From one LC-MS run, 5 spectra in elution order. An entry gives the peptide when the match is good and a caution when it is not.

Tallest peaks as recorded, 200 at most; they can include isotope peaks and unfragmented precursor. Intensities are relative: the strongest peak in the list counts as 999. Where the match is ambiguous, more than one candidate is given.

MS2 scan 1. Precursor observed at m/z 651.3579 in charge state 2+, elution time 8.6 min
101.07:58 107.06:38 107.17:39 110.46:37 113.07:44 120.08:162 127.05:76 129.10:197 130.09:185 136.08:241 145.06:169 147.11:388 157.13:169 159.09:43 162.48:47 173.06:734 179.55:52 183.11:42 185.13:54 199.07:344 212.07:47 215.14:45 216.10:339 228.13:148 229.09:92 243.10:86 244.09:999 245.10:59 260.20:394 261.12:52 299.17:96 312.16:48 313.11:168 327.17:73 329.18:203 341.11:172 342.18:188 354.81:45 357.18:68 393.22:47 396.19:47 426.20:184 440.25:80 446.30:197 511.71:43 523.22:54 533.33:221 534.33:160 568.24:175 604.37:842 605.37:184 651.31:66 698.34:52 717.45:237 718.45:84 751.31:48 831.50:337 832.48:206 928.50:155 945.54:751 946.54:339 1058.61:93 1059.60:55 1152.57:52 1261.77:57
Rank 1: N[Deamidated]GALNNIASSVLK (98%)
Peak labels:
  129.10 y1-H2O
  130.09 y1-NH3
  145.06 a2
  147.11 y1
  157.13 int. AL-CO
  173.06 b2
  185.13 int. AL
  216.10 a3
  228.13 int. LN
  229.09 int. NN
  244.09 b3
  245.10 b3 M+1
  260.20 y2
  299.17 int. ALN
  329.18 a4
  342.18 int. LNN
  357.18 b4
  446.30 y4
  533.33 y5
  534.33 y5 M+1
  568.24 b6-NH3
  604.37 y6
  605.37 y6 M+1
  698.34 b7
  717.45 y7
  718.45 y7 M+1
  831.50 y8
  928.50 y9-NH3
  945.54 y9
  946.54 y9 M+1
  1058.61 y10
  1059.60 y10 M+1

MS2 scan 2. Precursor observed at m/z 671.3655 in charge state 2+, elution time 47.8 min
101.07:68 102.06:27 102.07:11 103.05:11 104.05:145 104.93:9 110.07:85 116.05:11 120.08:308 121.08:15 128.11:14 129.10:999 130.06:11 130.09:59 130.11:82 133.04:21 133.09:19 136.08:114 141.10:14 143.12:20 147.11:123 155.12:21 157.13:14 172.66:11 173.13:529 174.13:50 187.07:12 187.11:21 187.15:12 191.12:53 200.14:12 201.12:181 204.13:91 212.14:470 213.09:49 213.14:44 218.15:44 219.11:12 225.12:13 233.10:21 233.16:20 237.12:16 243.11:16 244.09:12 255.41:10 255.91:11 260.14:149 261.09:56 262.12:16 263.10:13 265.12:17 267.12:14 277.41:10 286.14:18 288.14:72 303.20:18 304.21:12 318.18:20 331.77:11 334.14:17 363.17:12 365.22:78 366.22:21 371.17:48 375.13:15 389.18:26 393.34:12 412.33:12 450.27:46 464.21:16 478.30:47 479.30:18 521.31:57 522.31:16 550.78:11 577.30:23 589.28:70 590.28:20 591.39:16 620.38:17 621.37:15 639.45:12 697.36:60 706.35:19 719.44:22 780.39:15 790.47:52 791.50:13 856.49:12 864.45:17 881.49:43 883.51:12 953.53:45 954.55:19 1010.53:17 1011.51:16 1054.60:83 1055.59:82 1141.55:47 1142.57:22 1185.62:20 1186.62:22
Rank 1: [Carbamidomethyl]-VMTYAQLLFAK (90%)
Peak labels:
  101.07 imm. Q
  102.07 imm. Q M+1
  104.05 imm. M
  120.08 imm. F
  121.08 imm. F M+1
  129.10 a1
  130.09 y1-NH3
  130.11 a1 M+1
  136.08 imm. Y
  147.11 y1
  191.12 int. FA-CO
  200.14 y2-H2O
  201.12 y2-NH3
  218.15 y2
  219.11 int. FA
  233.10 int. MT
  237.12 int. TY-CO
  260.14 a2
  265.12 int. TY
  288.14 b2
  363.17 int. YAQ
  365.22 y3
  366.22 y3 M+1
  371.17 b3-H2O
  389.18 b3
  464.21 int. TYAQ
  478.30 y4
  479.30 y4 M+1
  591.39 y5
  719.44 y6
  790.47 y7
  953.53 y8
  1054.60 y9
  1055.59 y9 M+1
  1185.62 y10
  1186.62 y10 M+1

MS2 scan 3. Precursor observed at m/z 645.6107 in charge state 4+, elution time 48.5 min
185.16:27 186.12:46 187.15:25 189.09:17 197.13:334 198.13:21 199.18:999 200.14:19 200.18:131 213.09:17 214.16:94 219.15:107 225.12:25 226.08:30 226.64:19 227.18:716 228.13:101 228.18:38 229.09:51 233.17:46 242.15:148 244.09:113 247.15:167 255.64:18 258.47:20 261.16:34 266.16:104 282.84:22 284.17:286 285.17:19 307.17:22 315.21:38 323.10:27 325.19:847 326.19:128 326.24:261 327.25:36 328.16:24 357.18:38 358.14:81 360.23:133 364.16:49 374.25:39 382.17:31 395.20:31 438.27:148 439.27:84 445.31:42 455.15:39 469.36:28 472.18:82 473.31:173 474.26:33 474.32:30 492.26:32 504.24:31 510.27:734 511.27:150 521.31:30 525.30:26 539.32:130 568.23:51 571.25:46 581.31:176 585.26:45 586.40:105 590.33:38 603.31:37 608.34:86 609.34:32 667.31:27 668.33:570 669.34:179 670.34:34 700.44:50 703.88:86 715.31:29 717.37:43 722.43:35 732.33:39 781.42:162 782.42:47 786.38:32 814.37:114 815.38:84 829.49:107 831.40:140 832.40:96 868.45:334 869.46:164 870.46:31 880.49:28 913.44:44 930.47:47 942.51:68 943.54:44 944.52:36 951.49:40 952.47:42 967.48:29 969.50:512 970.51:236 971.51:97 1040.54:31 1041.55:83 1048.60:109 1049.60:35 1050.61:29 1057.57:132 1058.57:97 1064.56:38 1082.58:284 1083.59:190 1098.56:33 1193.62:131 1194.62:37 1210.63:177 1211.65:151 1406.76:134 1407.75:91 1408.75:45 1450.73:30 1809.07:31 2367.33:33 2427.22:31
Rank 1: LIIFLNENNVPVQLTSISAPEHK via the M+3 peak (98%)
Peak labels:
  189.09 int. TS
  197.13 int. VP
  198.13 int. VP M+1
  199.18 a2
  200.14 int. LN-CO
  200.18 a2 M+1
  214.16 int. QL-CO
  226.08 int. NE-H2O
  227.18 b2
  228.13 int. LN
  228.18 b2 M+1
  229.09 int. NN
  233.17 int. IF-CO
  242.15 int. QL
  244.09 int. NE
  255.64 y4(2+)
  261.16 int. IF
  266.16 y2-H2O
  284.17 y2
  285.17 y2 M+1
  325.19 int. PVQ
  326.19 int. PVQ M+1
  328.16 int. NNV
  357.18 int. LNE
  358.14 int. NEN
  364.16 int. PEH
  374.25 int. IIF
  395.20 y3-H2O
  438.27 int. PVQL
  439.27 int. PVQL M+1
  472.18 int. NENN
  492.26 y4-H2O
  504.24 int. FLNE
  510.27 y4
  511.27 y4 M+1
  539.32 int. PVQLT
  581.31 y5
  668.33 y6
  669.34 y6 M+1
  670.34 y6 M+2
  703.88 y13(2+)
  781.42 y7
  782.42 y7 M+1
  868.45 y8
  869.46 y8 M+1
  870.46 y8 M+2
  951.49 y9-H2O
  952.47 y9-NH3
  969.50 y9
  970.51 y9 M+1
  971.51 y9 M+2
  1064.56 y10-H2O
  1082.58 y10
  1083.59 y10 M+1
  1193.62 y11-NH3
  1194.62 y11-NH3 M+1
  1210.63 y11
  1211.65 y11 M+1
  1406.76 y13
  1407.75 y13 M+1
  1408.75 y13 M+2

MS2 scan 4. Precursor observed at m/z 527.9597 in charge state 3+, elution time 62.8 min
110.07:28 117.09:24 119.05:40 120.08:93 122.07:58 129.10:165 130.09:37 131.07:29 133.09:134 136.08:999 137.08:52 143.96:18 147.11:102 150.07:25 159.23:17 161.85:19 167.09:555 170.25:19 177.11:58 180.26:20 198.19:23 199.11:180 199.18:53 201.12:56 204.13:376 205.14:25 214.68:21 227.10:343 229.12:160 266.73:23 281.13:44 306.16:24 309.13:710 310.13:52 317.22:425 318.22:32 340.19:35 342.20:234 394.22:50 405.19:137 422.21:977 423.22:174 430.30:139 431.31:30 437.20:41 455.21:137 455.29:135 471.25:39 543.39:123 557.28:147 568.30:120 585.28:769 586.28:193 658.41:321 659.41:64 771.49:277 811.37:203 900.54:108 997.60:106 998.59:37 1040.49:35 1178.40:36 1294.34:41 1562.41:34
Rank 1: [Carbamidomethyl]-HNIYPEIDLILGK (55%); else H[Carbamidomethyl]NIYPEIDLILGK (20%)
Peak labels (first sequence):
  110.07 imm. H
  129.10 y1-H2O
  130.09 y1-NH3
  136.08 imm. Y
  137.08 imm. Y M+1
  147.11 y1
  167.09 a1
  199.11 int. PE-CO
  201.12 int. ID-CO
  204.13 y2
  205.14 y2 M+1
  227.10 int. PE
  229.12 int. ID
  281.13 a2
  309.13 b2
  310.13 b2 M+1
  317.22 y3
  318.22 y3 M+1
  340.19 int. PEI
  342.20 int. IDL
  394.22 a3
  405.19 b3-NH3
  422.21 b3
  423.22 b3 M+1
  430.30 y4
  431.31 y4 M+1
  455.21 int. PEID
  455.29 int. IDLI
  471.25 int. EIDL
  543.39 y5
  557.28 a4
  568.30 int. PEIDL
  585.28 b4
  586.28 b4 M+1
  658.41 y6
  659.41 y6 M+1
  771.49 y7
  811.37 b6
  900.54 y8
  997.60 y9
  998.59 y9 M+1

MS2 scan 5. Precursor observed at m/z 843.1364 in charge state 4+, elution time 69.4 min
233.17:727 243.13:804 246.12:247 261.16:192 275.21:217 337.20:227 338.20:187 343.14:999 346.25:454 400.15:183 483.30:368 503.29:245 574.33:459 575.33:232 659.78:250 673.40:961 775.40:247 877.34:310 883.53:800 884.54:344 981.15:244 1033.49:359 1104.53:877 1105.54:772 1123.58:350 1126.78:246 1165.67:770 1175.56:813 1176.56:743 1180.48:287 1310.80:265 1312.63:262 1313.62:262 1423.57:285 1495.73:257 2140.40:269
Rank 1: SSWC[Carbamidomethyl]YTHSLDGAGLFLFDHAAEEYEHAKK (90%)
Peak labels:
  275.21 y2
  337.20 int. HAK
  343.14 b3-H2O
  346.25 y3
  400.15 int. FDH
  483.30 y4
  775.40 y6
  1033.49 y8
  1104.53 y9
  1105.54 y9 M+1
  1175.56 y10
  1176.56 y10 M+1
  1312.63 y11
  1313.62 y11 M+1

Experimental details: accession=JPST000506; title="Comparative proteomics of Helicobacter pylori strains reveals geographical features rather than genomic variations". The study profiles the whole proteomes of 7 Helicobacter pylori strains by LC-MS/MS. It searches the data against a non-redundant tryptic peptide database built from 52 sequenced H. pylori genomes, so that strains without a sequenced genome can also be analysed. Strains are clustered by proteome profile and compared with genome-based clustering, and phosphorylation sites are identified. Experimental condition: organism: Helicobacter pylori. enzyme=trypsin.